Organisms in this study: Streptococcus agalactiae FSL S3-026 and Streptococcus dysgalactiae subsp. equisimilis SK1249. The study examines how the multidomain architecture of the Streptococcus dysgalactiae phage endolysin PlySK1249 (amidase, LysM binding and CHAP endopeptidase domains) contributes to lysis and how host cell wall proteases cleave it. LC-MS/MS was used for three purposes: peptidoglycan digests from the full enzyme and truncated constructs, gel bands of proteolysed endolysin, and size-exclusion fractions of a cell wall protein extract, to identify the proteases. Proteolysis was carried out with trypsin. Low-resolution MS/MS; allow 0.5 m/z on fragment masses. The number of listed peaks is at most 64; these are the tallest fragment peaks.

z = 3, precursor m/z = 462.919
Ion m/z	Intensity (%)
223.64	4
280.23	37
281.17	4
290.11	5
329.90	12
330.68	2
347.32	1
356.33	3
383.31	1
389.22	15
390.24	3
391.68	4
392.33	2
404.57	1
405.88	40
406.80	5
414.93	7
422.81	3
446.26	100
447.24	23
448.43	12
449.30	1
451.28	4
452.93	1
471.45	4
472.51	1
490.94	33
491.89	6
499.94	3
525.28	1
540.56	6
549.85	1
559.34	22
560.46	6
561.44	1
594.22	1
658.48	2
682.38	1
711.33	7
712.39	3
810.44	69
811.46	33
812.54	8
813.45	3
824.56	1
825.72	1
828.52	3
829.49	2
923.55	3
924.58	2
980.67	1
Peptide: EADKVWVLGVDR
Conf.: toss-up
Next best: EADKVWVIGVDR [toss-up]
The sequence fits with Ile and with Leu.
Observed mass: 1385.735 Da
Assignments (best match): y4 (446.26) | b7-18 (810.44) | b7-18^2+ (405.88) | y5^2+ (280.23) | b7-18 M+1 (811.46) | b9-18^2+ (490.94) | y4 M+1 (447.24) | y5 (559.34) | y3 (389.22) | y6^2+ (329.90) | b6-18 (711.33) | b7^2+ (414.93) | y5 M+1 (560.46) | y2 (290.11) | y4^2+ (223.64) | b8^2+ (471.45) | y3 M+1 (390.24) | b9^2+ (499.94) | b7 (828.52) | b8-18 (923.55) | y7^2+ (422.81) | y6 (658.48)